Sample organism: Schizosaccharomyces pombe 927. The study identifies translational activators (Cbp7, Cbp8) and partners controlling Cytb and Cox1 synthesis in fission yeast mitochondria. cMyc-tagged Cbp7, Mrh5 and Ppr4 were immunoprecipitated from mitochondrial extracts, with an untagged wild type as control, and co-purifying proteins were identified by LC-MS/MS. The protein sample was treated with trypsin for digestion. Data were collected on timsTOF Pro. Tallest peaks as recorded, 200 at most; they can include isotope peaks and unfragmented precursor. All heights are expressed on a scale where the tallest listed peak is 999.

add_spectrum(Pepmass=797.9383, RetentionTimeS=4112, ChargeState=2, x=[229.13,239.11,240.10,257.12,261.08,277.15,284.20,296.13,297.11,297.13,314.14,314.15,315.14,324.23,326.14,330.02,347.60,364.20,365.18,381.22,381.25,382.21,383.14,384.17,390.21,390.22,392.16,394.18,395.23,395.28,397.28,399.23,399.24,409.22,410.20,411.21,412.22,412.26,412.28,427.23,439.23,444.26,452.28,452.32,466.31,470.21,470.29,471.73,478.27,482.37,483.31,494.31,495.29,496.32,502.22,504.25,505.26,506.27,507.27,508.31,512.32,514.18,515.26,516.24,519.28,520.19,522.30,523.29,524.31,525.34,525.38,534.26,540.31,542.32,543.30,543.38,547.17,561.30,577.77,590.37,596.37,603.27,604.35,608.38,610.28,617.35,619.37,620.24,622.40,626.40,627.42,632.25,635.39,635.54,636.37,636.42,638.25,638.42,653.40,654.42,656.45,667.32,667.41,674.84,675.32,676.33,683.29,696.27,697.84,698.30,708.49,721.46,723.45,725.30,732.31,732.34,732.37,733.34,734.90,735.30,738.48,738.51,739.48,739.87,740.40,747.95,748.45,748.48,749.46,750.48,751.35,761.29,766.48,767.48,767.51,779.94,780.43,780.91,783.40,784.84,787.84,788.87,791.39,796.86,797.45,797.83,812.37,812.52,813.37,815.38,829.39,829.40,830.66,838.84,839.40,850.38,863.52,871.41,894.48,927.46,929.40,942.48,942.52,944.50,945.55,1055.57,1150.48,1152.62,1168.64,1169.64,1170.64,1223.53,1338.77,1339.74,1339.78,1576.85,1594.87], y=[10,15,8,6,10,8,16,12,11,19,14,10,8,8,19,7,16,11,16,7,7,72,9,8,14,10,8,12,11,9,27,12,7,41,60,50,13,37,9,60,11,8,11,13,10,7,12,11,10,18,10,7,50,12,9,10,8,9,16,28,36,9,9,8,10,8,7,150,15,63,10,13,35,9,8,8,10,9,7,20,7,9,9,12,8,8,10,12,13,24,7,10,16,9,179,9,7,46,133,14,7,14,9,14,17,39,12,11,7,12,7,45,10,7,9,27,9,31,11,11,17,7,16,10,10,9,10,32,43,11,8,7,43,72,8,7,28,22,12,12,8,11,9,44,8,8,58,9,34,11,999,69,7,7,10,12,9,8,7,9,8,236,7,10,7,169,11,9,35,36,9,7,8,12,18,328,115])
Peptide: QQGLLLLPGGNNNTR
Confidence: very high
Other contenders: none
Monoisotopic mass: 1593.8587 Da | Precursor error: +2.1 ppm | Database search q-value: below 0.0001 | Protein's organism: Schizosaccharomyces pombe | Measured neutral mass: 1593.862 Da | Residues the ladder does not order: G10-N11, N13-R15
Matched peaks: 229.13 -> a2; 239.11 -> b2-18; 240.10 -> b2-17; 257.12 -> b2; 284.20 -> int(GLL); 296.13 -> b3-18; 314.14 -> b3; 326.14 -> int(PGGN); 390.21 -> y3; 397.28 -> int(GLLL); 409.22 -> b4-18; 410.20 -> b4-17; 412.26 -> int(QGLL); 427.23 -> b4; 471.73 -> y9^2+; 504.25 -> y4; 512.32 -> a5; 519.28 -> y10-18^2+; 522.30 -> b5-18; 523.29 -> b5-17; 540.31 -> b5; 635.39 -> b6-18; 636.37 -> b6-17; 653.40 -> b6; 675.32 -> y6; 732.34 -> y7; 738.48 -> a7; 739.48 -> a7 13C; 748.48 -> b7-18; 749.46 -> b7-17; 766.48 -> b7; 812.37 -> y8-17; 813.37 -> y8-17 13C; 829.39 -> y8; 863.52 -> b8; 942.48 -> y9; 1055.57 -> y10; 1168.64 -> y11; 1169.64 -> y11 13C; 1170.64 -> y11 13C2; 1338.77 -> y13; 1594.87 -> p